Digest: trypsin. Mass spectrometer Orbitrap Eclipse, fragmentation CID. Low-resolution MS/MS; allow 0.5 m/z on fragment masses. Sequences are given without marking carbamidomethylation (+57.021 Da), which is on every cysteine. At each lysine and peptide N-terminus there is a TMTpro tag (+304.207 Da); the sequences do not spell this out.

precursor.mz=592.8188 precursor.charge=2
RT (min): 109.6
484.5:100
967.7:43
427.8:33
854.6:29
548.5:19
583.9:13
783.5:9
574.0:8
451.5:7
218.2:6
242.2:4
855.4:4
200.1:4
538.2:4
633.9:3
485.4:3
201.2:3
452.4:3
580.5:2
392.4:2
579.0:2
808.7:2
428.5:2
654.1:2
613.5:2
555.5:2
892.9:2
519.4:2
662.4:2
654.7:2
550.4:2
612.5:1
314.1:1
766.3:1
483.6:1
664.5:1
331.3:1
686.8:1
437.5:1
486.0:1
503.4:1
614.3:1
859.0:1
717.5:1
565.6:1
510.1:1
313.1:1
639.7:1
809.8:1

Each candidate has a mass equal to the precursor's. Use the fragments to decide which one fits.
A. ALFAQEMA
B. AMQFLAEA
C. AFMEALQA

Answer: C (AFMEALQA). The counts of b and y ions that match are 1 for A, 2 for B and 8 for C.

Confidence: very strong
Marked peaks: 218.2 is y2 | 783.5 is b4 | 854.6 is b5 | 967.7 is b6 | 200.1 is y2-H2O | 583.9 is p-H2O++ | 855.4 is b5 isotope